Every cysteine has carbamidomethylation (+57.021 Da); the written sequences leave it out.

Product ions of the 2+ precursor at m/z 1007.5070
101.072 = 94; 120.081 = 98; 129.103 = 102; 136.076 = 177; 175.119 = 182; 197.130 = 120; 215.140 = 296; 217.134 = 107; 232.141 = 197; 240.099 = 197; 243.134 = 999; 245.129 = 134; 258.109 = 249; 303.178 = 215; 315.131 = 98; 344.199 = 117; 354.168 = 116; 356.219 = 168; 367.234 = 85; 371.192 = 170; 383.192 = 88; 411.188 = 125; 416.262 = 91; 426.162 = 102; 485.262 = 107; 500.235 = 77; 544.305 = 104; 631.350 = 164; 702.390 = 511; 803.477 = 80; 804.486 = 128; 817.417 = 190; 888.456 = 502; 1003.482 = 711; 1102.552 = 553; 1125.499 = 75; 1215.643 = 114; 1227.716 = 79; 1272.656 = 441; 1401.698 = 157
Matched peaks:
101.072 Imm-Q
175.119 y1
215.140 a2
232.141 y2
240.099 EQ-H2O internal
243.134 b2
258.109 EQ internal
303.178 y3
315.131 QEG internal
356.219 b3
371.192 LEQ internal
416.262 y4
485.262 b4
500.235 ELEQ internal
631.350 y6
702.390 y7
817.417 y8
888.456 y9
1003.482 y10
1102.552 y11
1215.643 y12
1272.656 y13
1401.698 y14
Interpretation: LELEQEGLVDADASQLAGR
ID confidence: very strong, 99%
Modifications: none; Formula: C84H140N24O33; Theoretical neutral mass: 2013.0015 Da; Precursor mass error: -1.0 ppm; Explained intensity: 78%; Bond coverage: 16 of 18; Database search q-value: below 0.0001; Observed mass: 2012.999 Da; Residues whose order the peaks leave open: L1-E2, S14-Q15

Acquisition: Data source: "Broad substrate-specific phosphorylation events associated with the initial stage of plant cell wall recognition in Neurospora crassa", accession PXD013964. Sample source (organism): Neurospora crassa. The sample: strain: FGSC 2489; genotype: wild type; medium: Vogel's salts, pre-grown on 2% sucrose; treatment: cellobiose; dose: 0.5%; time: 2 minute. Enzymatic digestion was performed using trypsin. What were the spectra measured on? Q Exactive.